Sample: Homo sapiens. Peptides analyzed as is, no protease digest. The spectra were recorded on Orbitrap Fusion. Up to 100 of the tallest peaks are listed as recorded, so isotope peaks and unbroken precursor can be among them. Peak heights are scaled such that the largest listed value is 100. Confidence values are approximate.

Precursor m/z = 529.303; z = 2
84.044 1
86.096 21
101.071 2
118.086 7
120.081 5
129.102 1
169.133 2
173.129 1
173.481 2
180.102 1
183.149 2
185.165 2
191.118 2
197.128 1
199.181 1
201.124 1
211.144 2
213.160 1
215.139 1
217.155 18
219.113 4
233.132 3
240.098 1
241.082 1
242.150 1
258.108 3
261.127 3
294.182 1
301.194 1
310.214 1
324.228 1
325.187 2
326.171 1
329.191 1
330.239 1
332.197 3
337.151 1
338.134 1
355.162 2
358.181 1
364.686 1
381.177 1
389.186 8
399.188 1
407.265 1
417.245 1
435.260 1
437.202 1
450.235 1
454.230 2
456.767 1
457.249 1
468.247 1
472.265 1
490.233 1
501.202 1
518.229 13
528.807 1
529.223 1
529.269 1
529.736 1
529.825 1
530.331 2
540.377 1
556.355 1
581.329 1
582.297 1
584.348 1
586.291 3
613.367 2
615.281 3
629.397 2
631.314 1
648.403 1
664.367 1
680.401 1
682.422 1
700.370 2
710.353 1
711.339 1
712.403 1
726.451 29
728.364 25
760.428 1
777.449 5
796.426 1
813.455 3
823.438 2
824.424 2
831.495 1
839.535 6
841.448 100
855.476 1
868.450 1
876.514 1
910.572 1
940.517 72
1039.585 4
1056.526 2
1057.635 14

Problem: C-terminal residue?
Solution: V, valine.

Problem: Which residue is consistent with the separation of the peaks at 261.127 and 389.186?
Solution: The interval measures 128.059 and matches glutamine (Q), residue mass 128.059.

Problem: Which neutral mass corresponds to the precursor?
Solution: 1056.591 Da; that is (m/z − 1.00728) times 2.

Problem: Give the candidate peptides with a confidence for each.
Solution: M[+15.9949]LQEPLLVV
P(correct): 99%
Alternatives: none close

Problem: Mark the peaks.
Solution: 84.044 immonium E-H2O; 86.096 immonium L/I; 101.071 immonium Q; 118.086 y1; 183.149 PL-CO internal; 185.165 LV-CO internal; 197.128 b2-CH4SO; 211.144 PL internal; 213.160 LV internal; 217.155 y2; 233.132 a2; 240.098 QE-H2O internal; 242.150 LQ internal; 258.108 QE internal; 261.127 b2; 324.228 PLL internal; 325.187 b3-CH4SO; 330.239 y3; 337.151 QEP-H2O internal; 355.162 QEP internal; 389.186 b3; 454.230 b4-CH4SO; 468.247 LQEP internal; 490.233 a4; 501.202 b4-NH3; 518.229 b4; 540.377 y5; 615.281 b5; 664.367 b6-CH4SO; 700.370 a6; 710.353 b6-H2O; 711.339 b6-NH3; 728.364 b6; 777.449 b7-CH4SO; 813.455 a7; 823.438 b7-H2O; 824.424 b7-NH3; 841.448 b7; 876.514 b8-CH4SO; 940.517 b8

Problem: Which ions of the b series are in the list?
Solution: b2, b3, b4, b5, b6, b7 and b8.